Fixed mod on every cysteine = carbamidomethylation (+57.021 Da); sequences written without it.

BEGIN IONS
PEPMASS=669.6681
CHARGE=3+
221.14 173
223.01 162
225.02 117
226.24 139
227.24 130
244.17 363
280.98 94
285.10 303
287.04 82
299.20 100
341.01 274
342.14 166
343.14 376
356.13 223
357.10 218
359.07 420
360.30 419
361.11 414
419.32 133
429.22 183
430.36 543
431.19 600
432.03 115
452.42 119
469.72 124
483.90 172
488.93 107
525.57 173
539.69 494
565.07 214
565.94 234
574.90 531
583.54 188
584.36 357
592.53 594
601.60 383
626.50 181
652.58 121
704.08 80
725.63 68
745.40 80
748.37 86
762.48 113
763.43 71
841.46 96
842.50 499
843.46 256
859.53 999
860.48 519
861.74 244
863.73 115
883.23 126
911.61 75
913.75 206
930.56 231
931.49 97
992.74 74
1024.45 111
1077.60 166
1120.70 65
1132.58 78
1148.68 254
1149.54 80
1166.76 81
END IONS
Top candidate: RKPPTANNSQ[-17.0265]APSTNSEPK
Estimated probability: 0.30
Alternative assignments: RKPPTAN[-17.0265]NSQAPSTNSEPK, 0.05
Positional isomers that this scan does not fully resolve.
Observed mass: 2005.982 Da
Peak annotations (top candidate):
244.17: y2
762.48: y7
859.53: y8
430.36: y8^2+
930.56: y9
565.07: y11^2+
483.90: b9^2+
1077.60: b10
539.69: b10^2+
1148.68: b11
574.90: b11^2+
226.24: y2-H2O
745.40: y7-NH3
841.46: y8-H2O
842.50: y8-NH3
565.94: b11-H2O^2+
1120.70: a11
763.43: y7 13C
843.46: y8-NH3 13C
860.48: y8 13C
931.49: y9 13C
1149.54: b11 13C

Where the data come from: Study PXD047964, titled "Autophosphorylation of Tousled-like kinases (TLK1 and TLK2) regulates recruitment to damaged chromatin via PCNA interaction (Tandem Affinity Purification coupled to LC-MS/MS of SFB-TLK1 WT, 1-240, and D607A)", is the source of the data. Organism(s): Homo sapiens. Conditions of this sample: strain: HEK293T; material: cells; treatment: tandem affinity purification with SFB-TLK1 bait; extract: streptavidin and S-protein affinity purified complexes. The digest was prepared with trypsin. Run on Orbitrap Fusion Lumos. Low-resolution MS/MS; allow 0.5 m/z on fragment masses.